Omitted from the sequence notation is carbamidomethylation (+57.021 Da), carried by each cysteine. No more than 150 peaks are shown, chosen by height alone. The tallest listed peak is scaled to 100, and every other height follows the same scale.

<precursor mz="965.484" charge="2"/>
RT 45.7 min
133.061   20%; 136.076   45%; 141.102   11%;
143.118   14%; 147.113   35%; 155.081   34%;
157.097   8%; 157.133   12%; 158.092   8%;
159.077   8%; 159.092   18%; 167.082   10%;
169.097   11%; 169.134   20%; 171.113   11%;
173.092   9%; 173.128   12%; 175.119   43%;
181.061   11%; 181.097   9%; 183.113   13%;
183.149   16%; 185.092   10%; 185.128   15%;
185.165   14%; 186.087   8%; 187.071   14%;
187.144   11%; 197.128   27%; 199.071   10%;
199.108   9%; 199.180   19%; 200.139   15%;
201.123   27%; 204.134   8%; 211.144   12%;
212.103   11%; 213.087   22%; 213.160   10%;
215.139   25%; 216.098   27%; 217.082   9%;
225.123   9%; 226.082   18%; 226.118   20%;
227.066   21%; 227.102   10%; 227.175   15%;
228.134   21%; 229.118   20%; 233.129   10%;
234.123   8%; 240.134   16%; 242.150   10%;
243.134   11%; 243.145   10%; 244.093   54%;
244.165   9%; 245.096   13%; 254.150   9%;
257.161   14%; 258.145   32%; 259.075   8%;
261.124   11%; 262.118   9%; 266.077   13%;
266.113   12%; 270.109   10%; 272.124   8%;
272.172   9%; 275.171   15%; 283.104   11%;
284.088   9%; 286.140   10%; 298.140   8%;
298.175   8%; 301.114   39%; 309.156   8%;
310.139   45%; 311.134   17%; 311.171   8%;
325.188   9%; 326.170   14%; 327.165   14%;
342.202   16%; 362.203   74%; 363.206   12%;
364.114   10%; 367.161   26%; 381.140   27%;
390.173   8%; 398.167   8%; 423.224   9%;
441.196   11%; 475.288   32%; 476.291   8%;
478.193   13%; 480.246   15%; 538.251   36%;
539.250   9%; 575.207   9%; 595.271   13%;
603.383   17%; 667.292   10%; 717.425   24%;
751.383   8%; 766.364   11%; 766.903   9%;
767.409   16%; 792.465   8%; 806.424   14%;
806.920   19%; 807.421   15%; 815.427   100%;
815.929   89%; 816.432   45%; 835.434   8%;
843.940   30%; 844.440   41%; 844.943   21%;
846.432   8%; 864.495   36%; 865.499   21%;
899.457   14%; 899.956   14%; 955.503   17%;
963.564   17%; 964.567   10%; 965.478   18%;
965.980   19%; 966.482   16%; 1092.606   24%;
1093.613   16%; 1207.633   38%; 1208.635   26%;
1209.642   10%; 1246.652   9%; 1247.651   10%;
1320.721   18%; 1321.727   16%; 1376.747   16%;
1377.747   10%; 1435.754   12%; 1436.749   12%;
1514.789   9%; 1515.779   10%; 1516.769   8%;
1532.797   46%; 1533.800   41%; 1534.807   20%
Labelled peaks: y1 147.11, internal-GP 155.08, internal-QG-CO 158.09, internal-LS-CO 173.13, internal-LS-H2O 183.11, internal-PD-CO 185.09, internal-QG 186.09, internal-LS 201.12, internal-PD 213.09, a2 216.10, b2-H2O 226.08, b2-NH3 227.07, internal-DL 229.12, internal-FN-CO 234.12, internal-NK 243.15, b2 244.09, b2 13C 245.10, y2-H2O 257.16, y2-NH3 258.15, internal-FN 262.12, y2 275.17, b3-H2O 283.10, b3-NH3 284.09, b3 301.11, internal-PPD 310.14, internal-PDL 326.17, y3 362.20, y3 13C 363.21, internal-GPPD 367.16, b4-NH3 381.14, b4 398.17, internal-PPDL 423.22, internal-PDLD 441.20, y4 475.29, y4 13C 476.29, b5-NH3 478.19, internal-PPDLD 538.25, internal-PPDLD 13C 539.25, y5 603.38, internal-PPDLDE 667.29, y6 717.43, y13^2 766.90, y13^2 13C 767.41, y14-H2O^2 806.42, y14-NH3^2 806.92, y14-NH3^2 13C 807.42, y14^2 815.43, y14^2 13C 815.93, y14^2 13C2 816.43, y15^2 843.94, y15^2 13C 844.44, y15^2 13C2 844.94, y7 864.50, y7 13C 865.50, y16-NH3^2 899.46, y16-NH3^2 13C 899.96, y8 963.56, y8 13C 964.57, precursor^2 965.48, precursor^2 13C 965.98, precursor^2 13C2 966.48, y9 1092.61, y9 13C 1093.61, y10 1207.63, y10 13C 1208.64, y10 13C2 1209.64, y11 1320.72, y11 13C 1321.73, y12 1435.75, y12 13C 1436.75, y13-H2O 1514.79, y13-NH3 1515.78, y13-NH3 13C 1516.77, y13 1532.80, y13 13C 1533.80, y13 13C2 1534.81
Ranking: {"DQGPPDLDEVFNKLSQK": "firm, 99%"}
PTMs: none
Chemical formula: C84H132N22O30
Calculated mass: 1928.9480 Da
Matched intensity: 64%
Bonds covered: 15 of 16
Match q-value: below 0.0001
Source protein: Protein HflK (hflK, B6EMQ5)
Residues: 33-49
Taxon: Aliivibrio salmonicida
Measured neutral mass: 1928.953 Da
Order not fixed by the main ion series: D1-Q2

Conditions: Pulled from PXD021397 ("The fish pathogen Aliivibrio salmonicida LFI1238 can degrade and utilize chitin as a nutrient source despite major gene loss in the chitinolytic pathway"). Sample origin: Aliivibrio salmonicida LFI1238. The sample: strain: LFI1238; medium: minimal medium with 1% beta-chitin as sole carbon source; time: mid-exponential phase. The protease used was trypsin. Spectra were recorded on Q Exactive using HCD fragmentation.